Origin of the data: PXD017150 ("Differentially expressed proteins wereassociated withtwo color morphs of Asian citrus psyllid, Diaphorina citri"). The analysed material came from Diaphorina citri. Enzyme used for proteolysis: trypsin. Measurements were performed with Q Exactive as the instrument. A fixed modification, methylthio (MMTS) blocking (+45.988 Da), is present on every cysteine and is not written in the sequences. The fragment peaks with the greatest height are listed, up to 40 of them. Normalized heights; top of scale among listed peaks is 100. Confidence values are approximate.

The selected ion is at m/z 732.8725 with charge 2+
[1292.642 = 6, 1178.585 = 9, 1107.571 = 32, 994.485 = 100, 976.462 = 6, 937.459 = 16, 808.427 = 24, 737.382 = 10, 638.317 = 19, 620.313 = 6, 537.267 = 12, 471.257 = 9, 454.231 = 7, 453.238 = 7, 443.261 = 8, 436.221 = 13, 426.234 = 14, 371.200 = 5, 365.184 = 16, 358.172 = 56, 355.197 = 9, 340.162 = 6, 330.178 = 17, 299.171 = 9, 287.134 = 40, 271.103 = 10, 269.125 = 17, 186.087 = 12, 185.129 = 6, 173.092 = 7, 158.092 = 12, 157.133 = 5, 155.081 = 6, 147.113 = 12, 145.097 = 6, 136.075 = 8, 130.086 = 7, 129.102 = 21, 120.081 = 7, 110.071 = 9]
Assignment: ATNALGEAVTTASMK
Conf.: 0.99
Other possibilities: none
Mods: none; Calculated monoisotopic mass: 1463.7290 Da; Cleavages seen: 12 of 14; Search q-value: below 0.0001; Species: Diaphorina citri; Precursor neutral mass: 1463.730 Da; Order not shown by the fragments: A1-T2, S13-M14
Assigned peaks:
  129.102 y1-H2O
  130.086 y1-NH3
  145.097 a2
  147.113 y1
  155.081 b2-H2O
  157.133 internal AL-CO
  158.092 internal NA-CO
  173.092 b2
  185.129 internal AL
  186.087 internal NA
  269.125 b3-H2O
  287.134 b3
  299.171 internal NAL
  330.178 a4
  340.162 b4-H2O
  358.172 b4
  365.184 y3
  436.221 y4
  443.261 a5
  453.238 b5-H2O
  454.231 b5-NH3
  471.257 b5
  537.267 y5
  620.313 y6-H2O
  638.317 y6
  737.382 y7
  808.427 y8
  937.459 y9
  976.462 y10-H2O
  994.485 y10
  1107.571 y11
  1292.642 y13